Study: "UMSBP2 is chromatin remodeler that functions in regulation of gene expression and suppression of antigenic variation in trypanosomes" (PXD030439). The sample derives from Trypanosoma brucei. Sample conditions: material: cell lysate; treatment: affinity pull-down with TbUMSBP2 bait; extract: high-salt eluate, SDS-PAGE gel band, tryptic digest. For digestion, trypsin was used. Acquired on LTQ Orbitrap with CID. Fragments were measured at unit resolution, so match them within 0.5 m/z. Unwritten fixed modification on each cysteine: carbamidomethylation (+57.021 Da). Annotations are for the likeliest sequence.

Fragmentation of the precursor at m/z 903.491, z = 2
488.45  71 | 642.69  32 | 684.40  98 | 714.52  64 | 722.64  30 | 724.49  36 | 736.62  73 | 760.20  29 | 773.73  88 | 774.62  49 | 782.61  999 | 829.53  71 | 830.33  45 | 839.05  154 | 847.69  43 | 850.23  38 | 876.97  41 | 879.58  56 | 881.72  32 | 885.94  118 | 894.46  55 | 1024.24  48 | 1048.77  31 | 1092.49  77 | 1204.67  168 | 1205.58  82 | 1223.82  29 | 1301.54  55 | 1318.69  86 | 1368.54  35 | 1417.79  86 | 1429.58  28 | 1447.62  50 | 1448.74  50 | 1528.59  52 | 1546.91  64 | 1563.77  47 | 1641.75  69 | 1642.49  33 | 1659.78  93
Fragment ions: 488.45 -> y4, 736.62 -> y6 +PE(na), 1204.67 -> y10, 1563.77 -> y13 +PVY, 782.61 -> y13^2, 839.05 -> y14^2 +I, 829.53 -> b7, 1318.69 -> b11, 1447.62 -> b12 +E, 1659.78 -> b14 +VL, 773.73 -> y13-18^2, 1301.54 -> b11-17, 684.40 -> y11^2 or b6-17, 894.46 -> prec-18^2, 1205.58 -> y10 iso1
Peptide candidates:
* EIPVYVQLQPEEVLK plus a sodium ion in place of a proton (+21.982 Da), site not determined (90%)
Observed mass: 1804.967 Da